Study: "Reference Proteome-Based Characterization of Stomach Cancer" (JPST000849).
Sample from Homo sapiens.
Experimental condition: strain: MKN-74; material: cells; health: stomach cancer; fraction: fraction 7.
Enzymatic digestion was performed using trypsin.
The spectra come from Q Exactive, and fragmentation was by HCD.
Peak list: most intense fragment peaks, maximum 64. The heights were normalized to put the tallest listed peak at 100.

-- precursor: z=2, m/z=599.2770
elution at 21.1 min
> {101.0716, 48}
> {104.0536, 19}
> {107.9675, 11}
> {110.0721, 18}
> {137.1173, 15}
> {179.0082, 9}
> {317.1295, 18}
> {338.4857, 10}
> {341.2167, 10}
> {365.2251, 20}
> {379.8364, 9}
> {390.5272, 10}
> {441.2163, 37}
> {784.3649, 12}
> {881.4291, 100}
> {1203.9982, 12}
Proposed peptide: MGQPGSGSMPSR[Label:13C(6)], 0.85
Mods: a heavy SILAC label on R12
Formula: C40[13C]6H78N16O17S2
Matched intensity: 71%
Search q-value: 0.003
From protein: Ataxin-2 (ATXN2, Q99700)
Protein positions: 516-527
Neutral mass: 1196.539 Da
Marked peaks:
101.0716,imm. Q
104.0536,imm. M
317.1295,b3
365.2251,y3
441.2163,y9 2+
784.3649,y8
881.4291,y9